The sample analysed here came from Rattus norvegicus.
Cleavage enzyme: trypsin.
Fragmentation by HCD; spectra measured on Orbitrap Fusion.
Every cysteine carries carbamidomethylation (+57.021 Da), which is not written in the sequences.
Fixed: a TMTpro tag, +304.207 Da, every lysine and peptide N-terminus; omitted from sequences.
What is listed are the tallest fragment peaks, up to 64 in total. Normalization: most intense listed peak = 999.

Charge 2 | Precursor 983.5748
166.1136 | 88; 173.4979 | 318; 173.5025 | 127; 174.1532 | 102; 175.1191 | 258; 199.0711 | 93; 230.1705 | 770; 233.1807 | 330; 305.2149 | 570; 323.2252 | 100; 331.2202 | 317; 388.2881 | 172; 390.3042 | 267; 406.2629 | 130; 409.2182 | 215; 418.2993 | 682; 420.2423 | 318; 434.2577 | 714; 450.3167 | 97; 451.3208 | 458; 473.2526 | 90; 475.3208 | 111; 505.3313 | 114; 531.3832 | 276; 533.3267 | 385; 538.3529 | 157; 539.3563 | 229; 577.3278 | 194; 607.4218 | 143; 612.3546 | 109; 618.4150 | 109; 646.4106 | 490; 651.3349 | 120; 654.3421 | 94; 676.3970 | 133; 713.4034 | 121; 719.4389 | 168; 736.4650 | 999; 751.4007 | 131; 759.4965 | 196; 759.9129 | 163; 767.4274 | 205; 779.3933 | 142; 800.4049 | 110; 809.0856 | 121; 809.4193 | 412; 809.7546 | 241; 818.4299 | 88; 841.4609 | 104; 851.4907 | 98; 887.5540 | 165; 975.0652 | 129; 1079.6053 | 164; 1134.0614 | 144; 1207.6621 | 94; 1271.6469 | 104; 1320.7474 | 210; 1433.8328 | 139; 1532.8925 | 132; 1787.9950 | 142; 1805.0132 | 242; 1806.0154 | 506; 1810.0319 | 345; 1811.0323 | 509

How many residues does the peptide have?
Number of residues: 11.

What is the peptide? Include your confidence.
* EVLLQVEDERK - 0.99

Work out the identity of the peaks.
whole tag (305.2149), a1 (406.2629), b1 (434.2577), y1 (451.3208), a2 (505.3313), b2 (533.3267), y2 (607.4218), a3 (618.4150), b3 (646.4106), y3-NH3 (719.4389), y3 (736.4650), b4 (759.4965), y4 (851.4907), b5 (887.5540), precursor-NH3(2+) (975.0652), y6 (1079.6053), y7 (1207.6621), y8 (1320.7474), y9 (1433.8328), y10 (1532.8925)